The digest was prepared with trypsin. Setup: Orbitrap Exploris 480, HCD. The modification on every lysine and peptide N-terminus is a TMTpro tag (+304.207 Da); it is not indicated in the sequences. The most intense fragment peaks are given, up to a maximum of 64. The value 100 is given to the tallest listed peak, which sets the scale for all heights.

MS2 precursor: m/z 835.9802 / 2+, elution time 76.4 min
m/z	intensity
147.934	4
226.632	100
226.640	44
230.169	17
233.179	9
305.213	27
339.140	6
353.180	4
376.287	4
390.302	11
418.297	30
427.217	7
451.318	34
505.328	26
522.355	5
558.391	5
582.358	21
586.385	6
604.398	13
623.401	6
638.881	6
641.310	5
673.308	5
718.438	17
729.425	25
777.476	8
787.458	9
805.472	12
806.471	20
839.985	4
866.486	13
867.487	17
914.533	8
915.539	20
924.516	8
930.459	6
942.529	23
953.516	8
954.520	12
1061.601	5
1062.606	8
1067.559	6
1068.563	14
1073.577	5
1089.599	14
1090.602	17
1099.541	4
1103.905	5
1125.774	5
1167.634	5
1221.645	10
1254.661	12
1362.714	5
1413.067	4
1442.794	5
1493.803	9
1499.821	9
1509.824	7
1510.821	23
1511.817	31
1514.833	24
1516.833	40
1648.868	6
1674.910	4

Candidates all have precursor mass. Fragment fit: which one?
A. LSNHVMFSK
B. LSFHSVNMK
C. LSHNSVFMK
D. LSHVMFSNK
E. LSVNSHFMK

Answer: E

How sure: almost certain, 99%
Assignments: 451.32 [y1], 582.36 [y2], 729.43 [y3], 866.49 [y4], 953.52 [y5], 1067.56 [y6], 418.30 [b1], 505.33 [b2], 604.40 [b3], 718.44 [b4], 805.47 [b5], 942.53 [b6], 1089.60 [b7], 586.39 [b3-18], 787.46 [b5-18], 924.52 [b6-18], 390.30 [a1], 777.48 [a5], 914.53 [a6], 1061.60 [a7], 339.14 [NSH internal], 305.21 [tag ion], 1090.60 [b7+i]